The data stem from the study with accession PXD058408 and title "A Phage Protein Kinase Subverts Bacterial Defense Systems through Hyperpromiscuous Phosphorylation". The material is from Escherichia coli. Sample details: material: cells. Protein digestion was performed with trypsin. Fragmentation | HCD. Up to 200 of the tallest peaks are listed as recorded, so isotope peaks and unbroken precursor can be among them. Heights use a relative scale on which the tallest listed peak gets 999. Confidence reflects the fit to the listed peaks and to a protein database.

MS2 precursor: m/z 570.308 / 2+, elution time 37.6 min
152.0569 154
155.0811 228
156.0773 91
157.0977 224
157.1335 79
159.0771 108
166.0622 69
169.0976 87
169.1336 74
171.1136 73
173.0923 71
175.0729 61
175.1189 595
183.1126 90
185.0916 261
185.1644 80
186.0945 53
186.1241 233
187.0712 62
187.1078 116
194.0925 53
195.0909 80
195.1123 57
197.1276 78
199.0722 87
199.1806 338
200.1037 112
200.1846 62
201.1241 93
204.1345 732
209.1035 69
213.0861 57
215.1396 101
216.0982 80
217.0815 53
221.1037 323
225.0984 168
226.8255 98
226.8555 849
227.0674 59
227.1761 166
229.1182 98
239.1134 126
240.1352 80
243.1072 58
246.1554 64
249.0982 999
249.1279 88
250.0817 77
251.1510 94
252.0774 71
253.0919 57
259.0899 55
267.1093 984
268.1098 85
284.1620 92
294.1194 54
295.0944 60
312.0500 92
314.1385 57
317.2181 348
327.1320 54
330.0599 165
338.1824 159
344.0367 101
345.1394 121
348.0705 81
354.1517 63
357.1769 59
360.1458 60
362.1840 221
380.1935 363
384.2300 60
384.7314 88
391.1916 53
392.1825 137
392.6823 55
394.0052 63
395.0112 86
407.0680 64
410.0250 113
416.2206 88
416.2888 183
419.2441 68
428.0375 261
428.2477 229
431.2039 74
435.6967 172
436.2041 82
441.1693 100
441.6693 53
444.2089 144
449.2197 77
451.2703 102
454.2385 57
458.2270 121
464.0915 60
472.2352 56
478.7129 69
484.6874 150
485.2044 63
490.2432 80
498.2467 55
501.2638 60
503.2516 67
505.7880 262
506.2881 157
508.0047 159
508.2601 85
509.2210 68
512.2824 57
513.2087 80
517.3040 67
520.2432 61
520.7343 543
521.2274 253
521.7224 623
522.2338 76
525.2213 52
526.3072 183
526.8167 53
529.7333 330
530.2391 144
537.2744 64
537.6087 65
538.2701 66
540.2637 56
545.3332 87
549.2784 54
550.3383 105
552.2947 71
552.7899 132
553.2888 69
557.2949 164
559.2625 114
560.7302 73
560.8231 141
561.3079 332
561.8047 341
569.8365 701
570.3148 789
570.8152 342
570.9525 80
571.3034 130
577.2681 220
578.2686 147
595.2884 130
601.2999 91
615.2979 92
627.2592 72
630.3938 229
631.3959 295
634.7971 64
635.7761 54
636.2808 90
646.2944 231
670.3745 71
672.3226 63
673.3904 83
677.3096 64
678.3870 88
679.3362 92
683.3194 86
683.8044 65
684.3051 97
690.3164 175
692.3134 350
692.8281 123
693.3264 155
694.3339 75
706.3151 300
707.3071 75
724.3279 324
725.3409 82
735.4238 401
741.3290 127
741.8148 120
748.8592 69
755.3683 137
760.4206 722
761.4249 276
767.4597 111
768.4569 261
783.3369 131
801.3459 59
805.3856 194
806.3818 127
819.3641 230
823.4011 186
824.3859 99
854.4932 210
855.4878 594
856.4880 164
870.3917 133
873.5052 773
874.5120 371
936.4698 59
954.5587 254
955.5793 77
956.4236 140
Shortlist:
- EHLSQEVLGK [99%]
Molecular formula: C49H82N14O17
Theoretical neutral mass: 1138.5982 Da
Matched intensity: 35%
Species: Escherichia coli
Measured neutral mass: 1138.601 Da
Order not fixed by the main ion series: G9-K10
Annotated peaks: 249.10 = b2-H2O | 267.11 = b2 | 873.51 = y8 | 204.13 = y2 | 760.42 = y7 | 855.49 = y8-H2O | 874.51 = y8 isotope | 380.19 = b3 | 317.22 = y3 | 561.80 = precursor-H2O 2+ isotope | 561.31 = precursor-H2O 2+ | 724.33 = b6 | 706.32 = b6-H2O | 761.42 = y7 isotope | 505.79 = y9 2+ | 186.12 = y2-H2O | 428.25 = y8-H2O 2+ | 362.18 = b3-H2O | 577.27 = b5-H2O | 805.39 = b7-H2O | 823.40 = b7 | 416.29 = y4 | 856.49 = y8-H2O isotope | 338.18 = internal HLS | 506.29 = y9 2+ isotope | 578.27 = b5-H2O isotope | 444.21 = internal SQEV | 595.29 = b5 | 806.38 = b7-H2O isotope | 239.11 = a2 | 458.23 = internal LSQE | 345.14 = internal SQE | 187.11 = y2-NH3 | 545.33 = y5 | 268.11 = b2 isotope | 673.39 = y6 | 449.22 = b4-H2O | 707.31 = b6-NH3 | 354.15 = b6-NH3 2+ | 936.47 = b8 | 357.18 = internal QEV | 327.13 = internal SQE-H2O